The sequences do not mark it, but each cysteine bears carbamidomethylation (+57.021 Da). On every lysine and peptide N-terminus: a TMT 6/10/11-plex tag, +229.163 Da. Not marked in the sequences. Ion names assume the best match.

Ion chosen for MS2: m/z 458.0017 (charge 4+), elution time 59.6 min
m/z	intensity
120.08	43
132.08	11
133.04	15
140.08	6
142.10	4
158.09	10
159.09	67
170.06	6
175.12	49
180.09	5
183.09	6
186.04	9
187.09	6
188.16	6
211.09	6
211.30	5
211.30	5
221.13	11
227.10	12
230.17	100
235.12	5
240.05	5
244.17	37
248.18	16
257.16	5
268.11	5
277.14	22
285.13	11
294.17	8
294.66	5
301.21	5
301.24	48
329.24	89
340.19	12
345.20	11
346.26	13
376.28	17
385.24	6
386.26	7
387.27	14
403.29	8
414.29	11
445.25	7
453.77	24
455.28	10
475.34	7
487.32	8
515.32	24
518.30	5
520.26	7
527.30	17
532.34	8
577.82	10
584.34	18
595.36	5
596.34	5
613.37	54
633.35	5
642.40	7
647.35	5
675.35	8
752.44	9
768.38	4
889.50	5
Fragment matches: 175.12: y1 +R, 387.27: y3 +LV, 613.37: y5 +PE, 385.24: y6++ +R, 257.16: y6+++, 453.77: y7++ +H, 527.30: y8++ +F, 577.82: y9++ +T, 329.24: b1 +V, 515.32: b2 +W, 675.35: b3 +C, 158.09: y1-NH3, 595.36: y5-H2O, 596.34: y5-NH3, 752.44: y6-NH3, 889.50: y7-NH3, 445.25: y7-NH3++, 518.30: y8-H2O++, 301.24: a1, 487.32: a2, 647.35: a3, 227.10: internal-PE, 285.13: internal-FH, 294.17: internal-HR, 340.19: internal-PEL, 520.26: internal-HRPE, 120.08: immonium F, 133.04: immonium C(cam), 159.09: immonium W, 230.17: tag ion
Potential peptides: {"VWCTFHRPELVR": "confident"}
Mods: only the fixed ones
Elemental formula: C81[13C]4H130N23[15N]O19S
Calculated mass: 1827.9769 Da
Mass error: +0.4 ppm
Matched intensity: 69%
Bonds covered: 9 of 11
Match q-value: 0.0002
Source protein: Estradiol 17 beta-dehydrogenase 5 (Akr1c6, P70694)
Location: 85-96
Order not fixed by the main ion series: P8-E9, L10-V11

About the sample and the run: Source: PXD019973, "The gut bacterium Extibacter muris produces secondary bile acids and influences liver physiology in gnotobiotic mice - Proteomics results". This one is from Mus musculus. The sample: material: liver. Proteins were subjected to digestion with trypsin. MS/MS acquired on Q Exactive HF.